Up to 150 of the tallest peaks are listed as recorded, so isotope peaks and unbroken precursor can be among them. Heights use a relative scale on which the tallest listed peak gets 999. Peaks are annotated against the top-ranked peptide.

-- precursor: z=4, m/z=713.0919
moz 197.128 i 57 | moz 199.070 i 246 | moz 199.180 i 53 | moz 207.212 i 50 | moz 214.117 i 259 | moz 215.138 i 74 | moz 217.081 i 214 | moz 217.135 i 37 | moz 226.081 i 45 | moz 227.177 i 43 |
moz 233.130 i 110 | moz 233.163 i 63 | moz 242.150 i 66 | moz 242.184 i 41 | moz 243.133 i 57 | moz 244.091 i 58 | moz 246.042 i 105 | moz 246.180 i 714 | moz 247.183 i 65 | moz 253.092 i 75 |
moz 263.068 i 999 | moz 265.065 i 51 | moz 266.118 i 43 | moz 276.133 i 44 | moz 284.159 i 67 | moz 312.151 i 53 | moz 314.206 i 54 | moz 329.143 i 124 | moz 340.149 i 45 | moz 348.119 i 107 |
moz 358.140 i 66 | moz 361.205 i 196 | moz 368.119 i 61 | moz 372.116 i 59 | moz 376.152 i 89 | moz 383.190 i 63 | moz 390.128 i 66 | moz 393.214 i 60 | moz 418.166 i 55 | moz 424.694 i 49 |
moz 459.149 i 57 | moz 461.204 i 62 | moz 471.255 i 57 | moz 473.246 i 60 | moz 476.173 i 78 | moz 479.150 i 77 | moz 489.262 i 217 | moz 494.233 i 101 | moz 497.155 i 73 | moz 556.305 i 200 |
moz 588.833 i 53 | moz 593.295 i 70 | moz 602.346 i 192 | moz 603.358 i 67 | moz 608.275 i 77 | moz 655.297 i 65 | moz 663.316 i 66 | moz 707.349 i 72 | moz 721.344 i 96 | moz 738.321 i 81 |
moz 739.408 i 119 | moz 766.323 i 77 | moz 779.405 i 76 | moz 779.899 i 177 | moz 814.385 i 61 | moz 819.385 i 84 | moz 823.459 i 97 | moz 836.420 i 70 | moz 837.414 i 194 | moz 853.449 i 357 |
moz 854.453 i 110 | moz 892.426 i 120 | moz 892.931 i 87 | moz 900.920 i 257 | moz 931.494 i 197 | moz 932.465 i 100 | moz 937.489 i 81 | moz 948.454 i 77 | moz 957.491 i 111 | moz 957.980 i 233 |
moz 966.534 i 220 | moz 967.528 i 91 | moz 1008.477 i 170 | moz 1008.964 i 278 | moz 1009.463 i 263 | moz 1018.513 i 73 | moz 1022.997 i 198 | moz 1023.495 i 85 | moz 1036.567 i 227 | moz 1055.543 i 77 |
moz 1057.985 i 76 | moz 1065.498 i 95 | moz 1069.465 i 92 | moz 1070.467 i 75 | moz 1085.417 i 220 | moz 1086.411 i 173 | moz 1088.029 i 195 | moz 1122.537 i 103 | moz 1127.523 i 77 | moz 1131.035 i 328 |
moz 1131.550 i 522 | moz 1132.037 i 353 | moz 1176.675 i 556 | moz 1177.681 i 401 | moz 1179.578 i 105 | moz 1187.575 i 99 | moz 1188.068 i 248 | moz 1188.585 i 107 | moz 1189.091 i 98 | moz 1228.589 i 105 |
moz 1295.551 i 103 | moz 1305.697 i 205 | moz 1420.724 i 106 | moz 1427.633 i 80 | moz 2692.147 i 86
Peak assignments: 246.180 y2, 361.205 y3, 489.262 y4, 602.346 y5, 739.408 y6, 853.449 y7, 966.534 y8, 1176.675 y10, 588.833 y10++, 1305.697 y11, 1420.724 y12, 779.405 y13++, 957.491 y16++, 1022.997 y17++, 1131.035 y19++, 1187.575 y20++, 214.117 b2, 329.143 b3, 476.173 b4, 471.255 y4-H2O, 836.420 y7-NH3, 892.426 y15-NH3++, 1122.537 y19-NH3++, 459.149 b4-NH3, 348.119 int. SEM, 368.119 int. DHD, 376.152 int. DM[+15.9949]L, 461.204 int. LSEM, 494.233 int. IQDH, 497.155 int. DHDE, 247.183 y2 isotope, 854.453 y7 isotope, 892.931 y15-NH3++ isotope, 1023.495 y17++ isotope, 1177.681 y10 isotope, 1188.068 y20++ isotope
Sequence: NVDM[+15.9949]LSEMIQDHDEPILNHLQDVK [high, 99%]
Modified residues: oxidation on M4
Backbone bonds with an ion: 17 of 23
Protein match: NAP1L1 (MEDL_5331, A0A8S3Q040)
Protein positions: 194-217
Measured neutral mass: 2848.338 Da
Stretches of unproven order: N1-V2, S6-E7, I9-D11, P15-I16, V23-K24

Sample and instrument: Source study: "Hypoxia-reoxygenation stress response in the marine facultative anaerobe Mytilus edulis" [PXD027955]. Material from Mytilus edulis was analysed. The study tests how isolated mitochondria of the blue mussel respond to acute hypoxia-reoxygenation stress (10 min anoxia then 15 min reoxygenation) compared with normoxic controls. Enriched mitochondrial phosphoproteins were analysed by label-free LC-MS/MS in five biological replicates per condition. Sample details: material: digestive gland mitochondria; extract: phosphoprotein enrichment; treatment: hypoxia-reoxygenation (10 min anoxia, 15 min reoxygenation). Protein digestion was performed with trypsin. The instrument in this experiment was Q Exactive.